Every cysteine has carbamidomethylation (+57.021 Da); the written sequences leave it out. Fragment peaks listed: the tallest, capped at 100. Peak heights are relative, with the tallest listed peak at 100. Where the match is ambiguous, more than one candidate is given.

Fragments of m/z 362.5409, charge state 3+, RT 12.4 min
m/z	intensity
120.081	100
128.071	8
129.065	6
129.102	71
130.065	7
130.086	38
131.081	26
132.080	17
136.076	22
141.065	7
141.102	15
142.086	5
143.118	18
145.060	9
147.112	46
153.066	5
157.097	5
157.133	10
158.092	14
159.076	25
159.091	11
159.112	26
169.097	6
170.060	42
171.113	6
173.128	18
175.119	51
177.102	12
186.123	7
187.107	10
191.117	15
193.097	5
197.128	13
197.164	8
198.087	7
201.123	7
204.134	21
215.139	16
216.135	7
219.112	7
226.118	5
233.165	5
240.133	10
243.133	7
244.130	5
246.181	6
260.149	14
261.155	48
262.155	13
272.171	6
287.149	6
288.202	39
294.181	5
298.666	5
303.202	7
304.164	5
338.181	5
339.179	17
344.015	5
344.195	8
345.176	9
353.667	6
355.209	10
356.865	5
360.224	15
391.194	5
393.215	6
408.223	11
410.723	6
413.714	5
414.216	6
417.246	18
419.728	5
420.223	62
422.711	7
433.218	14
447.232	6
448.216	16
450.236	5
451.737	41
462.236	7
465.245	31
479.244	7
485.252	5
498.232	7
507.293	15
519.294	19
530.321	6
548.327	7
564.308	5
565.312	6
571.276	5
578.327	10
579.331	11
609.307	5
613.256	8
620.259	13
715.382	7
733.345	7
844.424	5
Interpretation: KIEGFHINK
Match probability: 85%
Chemical formula: C50H80N14O13
Precursor mass error: -1.9 ppm
Share of listed intensity explained: 26%
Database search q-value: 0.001
Observed mass: 1084.601 Da
Peak annotations: [(147.112, "y(1)"), (261.155, "y(2)"), (131.081, "y(2)++"), (715.382, "y(6)"), (844.424, "y(7)"), (422.711, "y(7)++"), (129.102, "y(1)-H2O"), (130.086, "y(1)-NH3"), (244.130, "y(2)-NH3"), (413.714, "y(7)-H2O++"), (356.865, "precursor-NH3+++"), (120.081, "immonium F")]

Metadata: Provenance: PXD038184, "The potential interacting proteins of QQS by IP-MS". Sample from Arabidopsis thaliana. Recorded for this sample: material: anthers; time: flower stage 12-15; extract: immunoprecipitate. Proteolytic enzyme: trypsin. Mass spectrometer LTQ, fragmentation HCD.